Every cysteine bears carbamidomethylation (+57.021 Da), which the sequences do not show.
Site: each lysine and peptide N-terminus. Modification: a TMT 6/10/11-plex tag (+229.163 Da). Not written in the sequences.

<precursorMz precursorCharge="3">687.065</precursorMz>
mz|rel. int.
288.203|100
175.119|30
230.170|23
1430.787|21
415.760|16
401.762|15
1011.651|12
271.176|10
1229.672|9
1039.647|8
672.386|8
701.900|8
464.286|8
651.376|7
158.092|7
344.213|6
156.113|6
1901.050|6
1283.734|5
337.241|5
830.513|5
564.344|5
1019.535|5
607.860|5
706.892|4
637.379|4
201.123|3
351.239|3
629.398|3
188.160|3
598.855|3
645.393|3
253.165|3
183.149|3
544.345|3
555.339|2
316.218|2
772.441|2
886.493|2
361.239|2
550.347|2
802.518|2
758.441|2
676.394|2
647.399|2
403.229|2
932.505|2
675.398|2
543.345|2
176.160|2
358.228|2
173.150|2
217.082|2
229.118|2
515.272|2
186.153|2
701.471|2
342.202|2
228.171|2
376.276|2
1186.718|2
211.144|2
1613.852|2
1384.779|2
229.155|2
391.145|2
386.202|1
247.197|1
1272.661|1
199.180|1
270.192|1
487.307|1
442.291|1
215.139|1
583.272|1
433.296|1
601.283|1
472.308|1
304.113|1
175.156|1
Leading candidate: QIEDAEGLTKLDIR
Match confidence: confident, 99%
Competing matches: none close
Mods: only the fixed ones
Explained intensity: 43%
Measured neutral mass: 2058.173 Da
Order not fixed by the main ion series: I2-A5, E6-K10
Labelled peaks: 288.203: y2+ | 175.119: y1+ | 230.170: tag ion | 271.176: y2-NH3+ | 158.092: y1-NH3+ | 637.379: y9++ | 772.441: b10++ | 886.493: b12++ | 403.229: y3+ | 358.228: b1+ | 342.202: int LDI | 386.202: y3-NH3+ | 270.192: y2-H2O+

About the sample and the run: Digestion protease: trypsin. MS used: Q Exactive HF. Fragment m/z values are singly charged equivalents where a charge could be assigned, and as recorded otherwise.